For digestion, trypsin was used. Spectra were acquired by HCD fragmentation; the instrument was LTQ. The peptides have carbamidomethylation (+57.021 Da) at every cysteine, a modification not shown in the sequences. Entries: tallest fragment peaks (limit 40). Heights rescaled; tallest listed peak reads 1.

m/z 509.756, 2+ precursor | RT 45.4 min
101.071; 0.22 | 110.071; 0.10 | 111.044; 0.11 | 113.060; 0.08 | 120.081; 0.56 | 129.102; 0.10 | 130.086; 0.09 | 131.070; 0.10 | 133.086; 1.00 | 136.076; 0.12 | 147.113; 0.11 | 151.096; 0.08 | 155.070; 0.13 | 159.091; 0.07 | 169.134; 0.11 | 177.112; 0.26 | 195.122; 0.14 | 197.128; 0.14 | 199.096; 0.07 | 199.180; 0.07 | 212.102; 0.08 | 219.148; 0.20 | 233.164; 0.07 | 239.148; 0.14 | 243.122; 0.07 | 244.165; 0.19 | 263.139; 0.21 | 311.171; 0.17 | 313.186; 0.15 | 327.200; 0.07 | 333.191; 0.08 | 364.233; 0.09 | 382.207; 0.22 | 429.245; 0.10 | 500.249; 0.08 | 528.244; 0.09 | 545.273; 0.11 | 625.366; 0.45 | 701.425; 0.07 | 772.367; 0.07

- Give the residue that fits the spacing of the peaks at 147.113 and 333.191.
  The gap is 186.078, which matches tryptophan (W), residue mass 186.079.

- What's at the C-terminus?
  It is lysine (K).

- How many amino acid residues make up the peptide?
  It has 7 residues.

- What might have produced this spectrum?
  VFEYFWK - highly likely

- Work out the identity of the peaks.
  120.081 is imm. F; 129.102 is y1-H2O; 130.086 is y1-NH3; 136.076 is imm. Y; 147.113 is y1; 159.091 is imm. W; 219.148 is a2; 333.191 is y2; 772.367 is y5